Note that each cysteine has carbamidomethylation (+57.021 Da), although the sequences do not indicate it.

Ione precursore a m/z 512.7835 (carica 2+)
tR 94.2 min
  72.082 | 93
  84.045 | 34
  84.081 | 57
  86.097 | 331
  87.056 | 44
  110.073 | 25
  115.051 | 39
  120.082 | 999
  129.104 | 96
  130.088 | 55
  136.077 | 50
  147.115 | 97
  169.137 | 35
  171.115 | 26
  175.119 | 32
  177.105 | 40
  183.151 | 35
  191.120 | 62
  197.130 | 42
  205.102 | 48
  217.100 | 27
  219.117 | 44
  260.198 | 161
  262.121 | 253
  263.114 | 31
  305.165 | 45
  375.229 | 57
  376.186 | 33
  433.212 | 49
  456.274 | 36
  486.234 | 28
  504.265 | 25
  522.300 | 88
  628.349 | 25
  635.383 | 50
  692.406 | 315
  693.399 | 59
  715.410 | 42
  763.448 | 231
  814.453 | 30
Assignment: GGFAGLFDLK (prob. 99%)
PTMs: none
Molecular formula: C49H73N11O13
Error: +13.2 ppm
Matched intensity: 80%
Source protein: Trifunctional purine biosynthetic protein adenosine-3 (GART, P22102)
Taxon: Homo sapiens
Measured neutral mass: 1023.552 Da
Specificity: one end was not made by the enzyme
Fragment annotation: 84.081 [imm K-NH3], 86.097 [imm L/I], 87.056 [a2], 115.051 [b2], 120.082 [imm F], 129.104 [y1-H2O], 130.088 [y1-NH3], 147.115 [y1], 171.115 [internal-GL], 191.120 [internal-FA-CO], 219.117 [internal-FA], 260.198 [y2], 262.121 [b3], 375.229 [y3], 433.212 [internal-GLFD], 504.265 [precursor-NH3^2], 522.300 [y4], 635.383 [y5], 692.406 [y6], 763.448 [y7]

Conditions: Biological source: Homo sapiens. Recorded for this sample: strain: HK-2; material: cells. The protease here was trypsin. The spectra come from Q Exactive, and fragmentation was by HCD.